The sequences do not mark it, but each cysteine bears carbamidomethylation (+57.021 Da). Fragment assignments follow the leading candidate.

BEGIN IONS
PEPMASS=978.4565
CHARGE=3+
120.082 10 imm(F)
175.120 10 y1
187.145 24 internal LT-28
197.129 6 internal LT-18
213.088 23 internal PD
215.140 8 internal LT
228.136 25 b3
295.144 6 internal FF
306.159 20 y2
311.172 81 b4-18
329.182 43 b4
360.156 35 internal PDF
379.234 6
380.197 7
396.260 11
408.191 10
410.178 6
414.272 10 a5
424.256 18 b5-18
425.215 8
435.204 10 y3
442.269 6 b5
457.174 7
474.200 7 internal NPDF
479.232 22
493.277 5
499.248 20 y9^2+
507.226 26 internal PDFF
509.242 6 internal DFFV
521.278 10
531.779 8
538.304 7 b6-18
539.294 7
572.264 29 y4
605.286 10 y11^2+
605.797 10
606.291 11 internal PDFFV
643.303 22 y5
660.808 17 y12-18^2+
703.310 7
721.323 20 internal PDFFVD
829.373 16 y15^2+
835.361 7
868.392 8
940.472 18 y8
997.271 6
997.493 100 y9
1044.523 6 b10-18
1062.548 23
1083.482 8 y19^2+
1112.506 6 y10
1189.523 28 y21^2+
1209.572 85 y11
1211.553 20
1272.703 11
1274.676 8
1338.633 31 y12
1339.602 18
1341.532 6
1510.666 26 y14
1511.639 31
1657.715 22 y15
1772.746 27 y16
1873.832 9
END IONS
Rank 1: GGLTINPDFFVDFGDEPDGPSLAHEMR, probability 0.99
Mass error: +4.7 ppm; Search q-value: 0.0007; Precursor neutral mass: 2932.348 Da

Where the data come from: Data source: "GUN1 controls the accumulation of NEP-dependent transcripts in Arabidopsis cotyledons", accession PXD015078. The origin of the sample is Arabidopsis thaliana. The sample: strain: Col-0; genotype: wild type; material: seedlings (cotyledons); treatment: lincomycin; time: 6 days after sowing; extract: soluble protein fraction. Protease for the digest: trypsin. The data come from Q Exactive.